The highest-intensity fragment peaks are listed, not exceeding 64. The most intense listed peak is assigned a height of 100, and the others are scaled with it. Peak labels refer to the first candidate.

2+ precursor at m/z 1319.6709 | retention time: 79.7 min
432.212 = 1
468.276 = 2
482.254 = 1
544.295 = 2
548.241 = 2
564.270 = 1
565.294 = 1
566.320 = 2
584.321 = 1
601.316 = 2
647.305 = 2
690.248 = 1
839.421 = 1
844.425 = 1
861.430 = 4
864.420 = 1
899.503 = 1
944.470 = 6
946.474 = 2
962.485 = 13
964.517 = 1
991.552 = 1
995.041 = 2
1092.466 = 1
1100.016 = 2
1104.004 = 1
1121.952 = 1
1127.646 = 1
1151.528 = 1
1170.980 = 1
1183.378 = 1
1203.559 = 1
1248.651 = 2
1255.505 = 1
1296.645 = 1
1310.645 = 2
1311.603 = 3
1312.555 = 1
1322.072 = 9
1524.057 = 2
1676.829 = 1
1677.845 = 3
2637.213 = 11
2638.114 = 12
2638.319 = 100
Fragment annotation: 565.29 [y5], 1248.65 [y12], 1676.83 [y16], 647.31 [b6], 861.43 [b8 +TL], 962.49 [b9 +T], 482.25 [b5-H2O], 944.47 [b9-H2O], 1310.65 [p-H2O++], 2638.32 [p], 1677.85 [y16 isotope]
Assignment: VEATVM(ox)TLTPPSFPDTALSVSTTTR (prob. 60%)

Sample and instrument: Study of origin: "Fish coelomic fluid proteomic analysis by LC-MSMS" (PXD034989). Cleavage enzyme: trypsin. The data come from timsTOF Pro.